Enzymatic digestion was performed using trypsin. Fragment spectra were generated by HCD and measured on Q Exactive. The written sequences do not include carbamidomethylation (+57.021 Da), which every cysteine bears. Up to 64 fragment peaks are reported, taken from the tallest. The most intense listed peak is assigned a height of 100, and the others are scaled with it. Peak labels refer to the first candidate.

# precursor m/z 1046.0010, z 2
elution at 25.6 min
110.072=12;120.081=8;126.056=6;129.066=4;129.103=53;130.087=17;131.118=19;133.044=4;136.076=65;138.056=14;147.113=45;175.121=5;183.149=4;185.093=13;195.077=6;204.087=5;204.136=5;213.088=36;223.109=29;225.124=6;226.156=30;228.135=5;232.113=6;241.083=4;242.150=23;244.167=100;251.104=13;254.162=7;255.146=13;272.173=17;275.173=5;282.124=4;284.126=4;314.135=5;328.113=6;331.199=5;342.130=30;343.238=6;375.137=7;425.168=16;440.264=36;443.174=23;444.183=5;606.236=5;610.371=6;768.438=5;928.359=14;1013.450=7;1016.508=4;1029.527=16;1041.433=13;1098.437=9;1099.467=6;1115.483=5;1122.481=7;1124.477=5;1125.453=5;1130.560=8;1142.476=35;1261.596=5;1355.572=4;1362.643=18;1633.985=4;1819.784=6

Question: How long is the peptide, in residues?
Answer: It has 20 residues.

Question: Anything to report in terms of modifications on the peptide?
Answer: No modification to report.

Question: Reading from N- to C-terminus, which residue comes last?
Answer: It is arginine (R).

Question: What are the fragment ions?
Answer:
175.121  y1 +R
272.173  y2 +P
440.264  y4 +PA
610.371  y6 +GL
768.438  y8 +SA
1029.527  y10 +CT
1130.560  y11 +T
1261.596  y12 +M
1362.643  y13 +T
242.150  b2 +LQ
1819.784  b18
254.162  y2-H2O
255.146  y2-NH3
225.124  b2-NH3
133.044  C(cam) immonium

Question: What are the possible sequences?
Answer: LQEGDSVTMTCTSAGLPAPR - 99%

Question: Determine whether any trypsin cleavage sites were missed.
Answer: There are none.

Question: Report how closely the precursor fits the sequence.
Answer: Expected m/z 1045.9959; deviation +4.9 ppm.